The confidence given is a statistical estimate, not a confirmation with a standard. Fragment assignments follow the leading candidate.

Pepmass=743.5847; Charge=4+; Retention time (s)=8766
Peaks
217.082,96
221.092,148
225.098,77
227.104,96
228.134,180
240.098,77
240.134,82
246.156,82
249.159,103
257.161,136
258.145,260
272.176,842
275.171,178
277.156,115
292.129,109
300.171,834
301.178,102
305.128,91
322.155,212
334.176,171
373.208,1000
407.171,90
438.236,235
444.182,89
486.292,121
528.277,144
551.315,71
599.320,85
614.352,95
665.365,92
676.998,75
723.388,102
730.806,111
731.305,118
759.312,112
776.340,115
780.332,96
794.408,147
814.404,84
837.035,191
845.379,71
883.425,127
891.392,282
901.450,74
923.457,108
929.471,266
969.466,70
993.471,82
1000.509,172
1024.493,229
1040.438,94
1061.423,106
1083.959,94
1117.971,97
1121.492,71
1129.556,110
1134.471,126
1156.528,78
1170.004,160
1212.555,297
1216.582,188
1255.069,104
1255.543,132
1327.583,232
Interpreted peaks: 275.17 [y2 +QK], 438.24 [y3 +Y], 551.32 [y4 +L], 665.37 [y5 +N], 794.41 [y6 +E], 923.46 [y7 +E], 1024.49 [y8 +T], 1212.56 [y10 +GM], 1327.58 [y11 +D], 776.34 [y13^2+ +SH], 1040.44 [y17^2+], 1083.96 [y18^2+ +S], 1134.47 [y19^2+ +T], 1170.00 [y20^2+ +A], 780.33 [y20^3+], 1255.07 [y22^2+ +GI], 837.04 [y22^3+], 891.39 [y23^3+ +Y], 300.17 [b2 +IW], 845.38 [b22^3+], 257.16 [y2-H2O], 258.15 [y2-NH3], 272.18 [a2], 217.08 [ES internal], 221.09 [YG internal], 225.10 [SH internal], 228.13 [NL internal], 249.16 [LY-CO internal], 277.16 [LY internal], 292.13 [YQ internal], 334.18 [YGI internal], 373.21 [IATS internal], 407.17 [WYG internal]
ID: IWYGIATSHDFESHDGMTEENLYQK
Reliability: very high, 99%
Modifications: none; Elemental formula: C132H187N33O44S; Calculated monoisotopic mass: 2970.3130 Da; Error: -1.1 ppm; Backbone bonds with an ion: 16 of 24; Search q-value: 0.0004; Precursor neutral mass: 2970.310 Da; Residues whose order the peaks leave open: I1-W2, G4-I5, H9-E12, S13-H14, G16-M17, Q24-K25

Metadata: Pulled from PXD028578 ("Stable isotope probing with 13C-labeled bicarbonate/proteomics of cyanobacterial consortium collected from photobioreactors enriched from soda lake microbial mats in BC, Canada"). The specimen is from Phormidium sp. OSCR. Cell pellets lysed in SDT buffer with bead beating and heating; FASP tryptic digestion; nanoLC on 50 cm PepMap C18 column, 260 min gradient, Q Exactive Plus Orbitrap; 13C/12C of peptides by Calis-p. Conditions of this sample: material: cell pellet; treatment: 13C-bicarbonate (2% 13C); setting: stirred photobioreactor, 16:8 h light:dark. Cleavage enzyme: trypsin. Spectra were acquired by HCD fragmentation.